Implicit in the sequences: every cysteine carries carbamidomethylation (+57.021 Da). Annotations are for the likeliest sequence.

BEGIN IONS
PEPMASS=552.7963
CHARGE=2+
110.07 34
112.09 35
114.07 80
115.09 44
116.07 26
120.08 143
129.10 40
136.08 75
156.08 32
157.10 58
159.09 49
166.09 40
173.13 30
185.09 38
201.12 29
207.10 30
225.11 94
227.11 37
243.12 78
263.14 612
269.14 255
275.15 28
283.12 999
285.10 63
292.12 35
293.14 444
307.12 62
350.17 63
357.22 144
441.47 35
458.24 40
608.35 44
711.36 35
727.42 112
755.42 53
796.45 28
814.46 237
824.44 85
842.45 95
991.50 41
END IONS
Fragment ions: y1 (166.09) | y2 (263.14) | y3 (350.17) | y9 (991.50) | b2 (201.12) | b3 (357.22) | b6 (608.35) | b7 (755.42) | b8 (842.45) | b8-H2O (824.44) | a2 (173.13) | a7 (727.42) | a8 (814.46) | immonium R-NH3 (112.09) | immonium F (120.08)
Interpretation: ISRPPGFSPF
Posterior probability: 0.99
Calculated mass: 1103.5764 Da; Error: +1.5 ppm; Intensity explained: 39%; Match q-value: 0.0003; Observed mass: 1103.578 Da; Order not shown by the fragments: P4-G6

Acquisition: The sample derives from Rattus norvegicus. Sample conditions: method: nanoLC-MS/MS, data-dependent acquisition, label-free. Digestion enzyme: trypsin.